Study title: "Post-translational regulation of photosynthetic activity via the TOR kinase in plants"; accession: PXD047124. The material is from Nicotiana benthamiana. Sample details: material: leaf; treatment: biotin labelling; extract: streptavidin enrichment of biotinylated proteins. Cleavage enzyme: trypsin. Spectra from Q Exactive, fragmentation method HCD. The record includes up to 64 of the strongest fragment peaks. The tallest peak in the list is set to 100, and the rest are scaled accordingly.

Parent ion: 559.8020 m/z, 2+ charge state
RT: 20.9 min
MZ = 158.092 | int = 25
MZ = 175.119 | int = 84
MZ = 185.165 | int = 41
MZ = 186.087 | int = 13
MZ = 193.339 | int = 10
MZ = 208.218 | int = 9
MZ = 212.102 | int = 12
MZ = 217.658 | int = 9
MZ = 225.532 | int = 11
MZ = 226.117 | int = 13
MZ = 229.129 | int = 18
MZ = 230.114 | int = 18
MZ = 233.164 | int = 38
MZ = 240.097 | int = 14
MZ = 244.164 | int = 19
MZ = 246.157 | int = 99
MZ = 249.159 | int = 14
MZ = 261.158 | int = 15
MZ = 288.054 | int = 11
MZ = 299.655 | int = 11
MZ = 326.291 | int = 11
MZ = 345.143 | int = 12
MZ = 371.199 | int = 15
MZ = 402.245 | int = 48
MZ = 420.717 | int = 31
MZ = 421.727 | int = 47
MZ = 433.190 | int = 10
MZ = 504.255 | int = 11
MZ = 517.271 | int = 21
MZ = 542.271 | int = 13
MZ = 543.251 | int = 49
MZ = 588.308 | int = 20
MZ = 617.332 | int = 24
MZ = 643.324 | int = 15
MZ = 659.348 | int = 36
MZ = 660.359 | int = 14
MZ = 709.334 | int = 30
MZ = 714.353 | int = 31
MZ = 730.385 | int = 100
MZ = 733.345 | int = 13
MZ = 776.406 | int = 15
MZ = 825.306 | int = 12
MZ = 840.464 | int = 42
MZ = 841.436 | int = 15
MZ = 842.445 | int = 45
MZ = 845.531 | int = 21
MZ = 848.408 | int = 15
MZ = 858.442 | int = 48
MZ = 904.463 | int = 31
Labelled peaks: y1 (175.119) | y4 (402.245) | y5 (517.271) | y6 (588.308) | y7 (659.348) | y8 (730.385) | y9 (858.442) | b2 (261.158) | y1-NH3 (158.092) | y9-H2O++ (420.717) | a2 (233.164)
Assignment: LFQAAADGAVR
Certainty: 0.99
PTMs: none
Calculated mass: 1117.5880 Da
Matched intensity: 36%
Observed mass: 1117.589 Da
Stretches of unproven order: L1-F2, G8-V10